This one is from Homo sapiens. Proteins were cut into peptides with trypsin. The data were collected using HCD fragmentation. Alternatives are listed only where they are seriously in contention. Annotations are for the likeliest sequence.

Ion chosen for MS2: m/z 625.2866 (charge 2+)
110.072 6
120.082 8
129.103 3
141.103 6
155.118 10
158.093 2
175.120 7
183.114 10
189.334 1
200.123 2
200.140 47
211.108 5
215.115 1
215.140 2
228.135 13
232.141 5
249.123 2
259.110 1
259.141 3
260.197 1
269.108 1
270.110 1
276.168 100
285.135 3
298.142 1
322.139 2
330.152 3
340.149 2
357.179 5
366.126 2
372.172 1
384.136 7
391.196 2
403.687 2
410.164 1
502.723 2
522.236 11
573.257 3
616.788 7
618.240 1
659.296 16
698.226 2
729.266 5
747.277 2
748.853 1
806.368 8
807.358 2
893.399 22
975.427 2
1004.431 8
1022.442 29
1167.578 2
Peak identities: 175.120 y1, 276.168 y2, 391.196 y3, 522.236 y4, 659.296 y5, 330.152 y5²⁺, 806.368 y6, 403.687 y6²⁺, 893.399 y7, 1022.442 y8, 228.135 b2, 357.179 b3, 158.093 y1-NH3, 259.141 y2-NH3, 1004.431 y8-H2O, 502.723 y8-H2O²⁺, 211.108 b2-NH3, 340.149 b3-NH3, 200.140 a2, 269.108 int HM, 285.135 int FH, 372.172 int SFH, 384.136 int HMD, 110.072 imm H, 120.082 imm F
ID: NIQ(+0.98)SFHMDTR
Assignment confidence: 0.99
Mods: deamidation on Q3
Formula: C52H80N16O18S
Theoretical neutral mass: 1248.5557 Da
Precursor error: +2.3 ppm
Matched intensity: 80%
Cleavages seen: 8 of 9
Source protein: Peptidoglycan recognition protein 3 (PGLYRP3, Q96LB9)
Taxon: Homo sapiens